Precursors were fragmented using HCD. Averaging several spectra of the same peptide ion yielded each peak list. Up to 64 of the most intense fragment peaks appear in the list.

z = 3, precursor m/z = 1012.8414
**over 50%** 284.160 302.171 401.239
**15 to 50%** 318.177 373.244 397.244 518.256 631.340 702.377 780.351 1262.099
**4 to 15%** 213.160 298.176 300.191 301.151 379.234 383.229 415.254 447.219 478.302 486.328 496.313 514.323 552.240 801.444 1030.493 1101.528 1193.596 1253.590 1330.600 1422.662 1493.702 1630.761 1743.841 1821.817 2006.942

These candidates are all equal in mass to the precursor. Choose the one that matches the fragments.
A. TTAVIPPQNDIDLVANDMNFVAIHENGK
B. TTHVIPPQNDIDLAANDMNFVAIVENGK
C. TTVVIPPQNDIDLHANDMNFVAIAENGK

Answer: C, TTVVIPPQNDIDLHANDMNFVAIAENGK.

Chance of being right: 99%
Explained peaks: {"int VI": 213.160, "b3-H2O+": 284.160, "int TVV": 300.191, "y3-NH3+": 301.151, "b3+": 302.171, "y3+": 318.177, "a4+": 373.244, "b4-H2O+": 383.229, "b4+": 401.239, "y4+": 447.219, "a5+": 486.328, "b5-H2O+": 496.313, "b5+": 514.323, "y5+": 518.256, "int PPQND": 552.240, "y6+": 631.340, "y7+": 702.377, "y8+": 801.444, "y11+": 1193.596, "y23-NH3++": 1253.590, "y23++": 1262.099, "y13+": 1422.662, "y14+": 1493.702, "y15+": 1630.761, "y16+": 1743.841}